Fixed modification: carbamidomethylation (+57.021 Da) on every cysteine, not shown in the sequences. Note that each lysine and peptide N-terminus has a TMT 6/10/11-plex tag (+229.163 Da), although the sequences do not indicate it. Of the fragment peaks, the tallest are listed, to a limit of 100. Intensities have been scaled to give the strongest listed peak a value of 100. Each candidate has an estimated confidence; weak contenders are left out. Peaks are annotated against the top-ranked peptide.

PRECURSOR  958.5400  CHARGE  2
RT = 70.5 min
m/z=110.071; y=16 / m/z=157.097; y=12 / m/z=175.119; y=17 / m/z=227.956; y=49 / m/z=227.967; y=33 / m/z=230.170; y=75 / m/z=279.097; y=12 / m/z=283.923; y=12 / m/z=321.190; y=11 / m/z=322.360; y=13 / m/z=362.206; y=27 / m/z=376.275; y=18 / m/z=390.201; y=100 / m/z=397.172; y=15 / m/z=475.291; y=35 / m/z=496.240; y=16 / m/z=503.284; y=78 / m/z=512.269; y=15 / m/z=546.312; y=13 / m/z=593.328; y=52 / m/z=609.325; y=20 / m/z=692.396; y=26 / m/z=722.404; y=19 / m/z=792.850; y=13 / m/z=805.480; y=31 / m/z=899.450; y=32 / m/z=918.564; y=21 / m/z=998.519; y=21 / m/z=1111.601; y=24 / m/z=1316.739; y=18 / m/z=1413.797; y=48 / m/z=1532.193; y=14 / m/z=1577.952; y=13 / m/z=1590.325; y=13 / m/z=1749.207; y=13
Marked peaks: b(1) = 390.201, b(2) = 503.284, intact tag = 230.170, y(3) = 593.328, y(11) = 1413.797, a(2) = 475.291, b(6) = 899.450, y(5) = 805.480, a(1) = 362.206, y(4) = 692.396, b(8) = 1111.601, y(6) = 918.564, b(7) = 998.519, int PPSDVI = 609.325, y(1) = 376.275, y(10) = 1316.739, int PPSDV = 496.240, int PPSD = 397.172, int PSDVI = 512.269, int VG = 157.097
Shortlist:
1. CLPPSDVILVGCK (prob. 0.99)
Calculated monoisotopic mass: 1915.0677 Da | Precursor error: -1.2 ppm | Matched intensity: 72% | Bond coverage: 9 of 12 | Protein: Dumpy, isoform Q (dpy, M9PB30) | Species: Drosophila melanogaster | Stretches of unproven order: P4-D6, G11-C12

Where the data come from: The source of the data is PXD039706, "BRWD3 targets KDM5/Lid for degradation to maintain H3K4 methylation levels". Source species: Drosophila melanogaster. Recorded for this sample: material: embryos; time: 18-24 h after egg laying; extract: anti-HA immunoprecipitation; mixed conditions: BRWD3-HA IP and Oregon-R control IP, 3 replicates each. Proteins were proteolysed with trypsin. Run on Orbitrap Fusion, fragmented with HCD.